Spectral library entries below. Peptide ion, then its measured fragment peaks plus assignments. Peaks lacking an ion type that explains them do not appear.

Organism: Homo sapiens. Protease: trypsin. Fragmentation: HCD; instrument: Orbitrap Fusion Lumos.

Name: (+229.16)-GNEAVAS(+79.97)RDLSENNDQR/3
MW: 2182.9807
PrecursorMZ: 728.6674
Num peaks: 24
158.0924 10 y1-NH3
175.1189 24 y1
230.1702 100 whole tag
244.0927 6 int(NE)
285.1669 5 y2-H2O
286.1509 18 y2-NH3
287.1916 5 b1
303.1774 78 y2
315.1306 2 int(NEA)
373.2397 4 a2
401.2346 10 b2
418.2041 3 y3
502.2812 12 a3
530.2766 37 b3
573.3190 9 a4
601.3135 31 b4
646.2903 6 y5
672.3871 5 a5
700.3821 14 b5
771.4167 2 b6
775.3334 3 y6
845.3387 2 y7-NH3
862.3636 6 y7
975.4457 4 y8
Posterior probability: 99%